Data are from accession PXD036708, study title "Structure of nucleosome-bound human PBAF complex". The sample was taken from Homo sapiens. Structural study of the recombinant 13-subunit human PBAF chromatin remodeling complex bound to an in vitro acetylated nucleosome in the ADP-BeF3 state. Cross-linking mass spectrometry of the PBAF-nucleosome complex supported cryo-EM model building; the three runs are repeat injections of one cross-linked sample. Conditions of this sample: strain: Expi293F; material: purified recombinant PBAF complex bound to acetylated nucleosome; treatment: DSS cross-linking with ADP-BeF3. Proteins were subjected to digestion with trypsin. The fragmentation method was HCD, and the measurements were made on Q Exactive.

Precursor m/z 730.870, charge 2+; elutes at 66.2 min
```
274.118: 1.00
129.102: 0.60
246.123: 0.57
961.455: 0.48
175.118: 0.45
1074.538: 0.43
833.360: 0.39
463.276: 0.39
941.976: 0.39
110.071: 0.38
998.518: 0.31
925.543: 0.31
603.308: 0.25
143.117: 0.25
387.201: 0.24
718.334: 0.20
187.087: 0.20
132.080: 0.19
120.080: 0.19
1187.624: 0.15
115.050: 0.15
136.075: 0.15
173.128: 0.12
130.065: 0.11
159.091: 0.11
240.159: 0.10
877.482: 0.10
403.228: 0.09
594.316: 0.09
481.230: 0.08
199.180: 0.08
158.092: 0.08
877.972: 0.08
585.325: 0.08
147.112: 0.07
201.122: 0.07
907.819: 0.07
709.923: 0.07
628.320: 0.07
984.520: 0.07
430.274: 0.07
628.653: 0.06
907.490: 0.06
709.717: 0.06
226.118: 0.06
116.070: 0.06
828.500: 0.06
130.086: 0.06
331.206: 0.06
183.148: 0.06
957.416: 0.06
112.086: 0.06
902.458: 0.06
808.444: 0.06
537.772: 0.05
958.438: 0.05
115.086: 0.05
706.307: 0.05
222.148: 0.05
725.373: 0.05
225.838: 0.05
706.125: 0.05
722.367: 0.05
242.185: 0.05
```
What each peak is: y(1) = 175.118, y(3) = 403.228, y(5) = 603.308, y(6) = 718.334, y(7) = 833.360, y(8) = 961.455, y(8)^2 = 481.230, y(9) = 1074.538, y(9)^2 = 537.772, y(10) = 1187.624, y(10)^2 = 594.316, b(2) = 274.118, b(3) = 387.201, y(1)-17 = 158.092, a(2) = 246.123, IK internal = 242.185, immonium R-17 = 112.086, immonium W = 159.091
Hits:
1) SWIIKDDAEVER | almost certain
Monoisotopic mass: 1459.7307 Da | Bonds covered: 8 of 11 | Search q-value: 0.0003 | Termini: one end was not made by the enzyme